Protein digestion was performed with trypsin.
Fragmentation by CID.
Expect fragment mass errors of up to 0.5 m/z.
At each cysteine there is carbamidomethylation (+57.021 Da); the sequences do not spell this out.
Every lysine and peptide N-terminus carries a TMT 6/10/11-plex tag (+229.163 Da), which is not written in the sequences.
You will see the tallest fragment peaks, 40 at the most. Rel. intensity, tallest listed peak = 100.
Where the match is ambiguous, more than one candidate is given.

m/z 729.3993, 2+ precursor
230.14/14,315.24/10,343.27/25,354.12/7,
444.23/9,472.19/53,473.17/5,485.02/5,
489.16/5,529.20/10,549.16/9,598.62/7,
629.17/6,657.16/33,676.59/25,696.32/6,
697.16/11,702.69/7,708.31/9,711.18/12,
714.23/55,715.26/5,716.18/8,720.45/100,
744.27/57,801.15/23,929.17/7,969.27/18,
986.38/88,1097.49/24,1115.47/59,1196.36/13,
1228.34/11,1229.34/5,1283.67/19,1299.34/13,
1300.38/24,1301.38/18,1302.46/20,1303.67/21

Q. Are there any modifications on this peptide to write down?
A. Negative.

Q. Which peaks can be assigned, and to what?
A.
a1 315.24
b1 343.27
a2 444.23
b2 472.19
b2 13C 473.17
y4 489.16
b3 529.20
y10-H2O^2+ 549.16
a4 629.17
b4 657.16
y6-H2O 696.32
y6-NH3 697.16
y6 714.23
y6 13C 715.26
prec-H2O^2+ 720.45
b5 744.27
b7 or y9-NH3 969.27
y9 986.38
b8 1097.49
y10 1115.47
b10 1283.67

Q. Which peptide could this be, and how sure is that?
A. LEGQSPQQVSR
How sure: 0.99

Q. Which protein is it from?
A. Tax1-binding protein 1 homolog (Tax1bp1, Q3UKC1), residues 628 to 638.

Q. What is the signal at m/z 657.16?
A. Ion: b4. m/z: 657.16. Corresponds to the first 4 residues (LEGQ), charge 1+.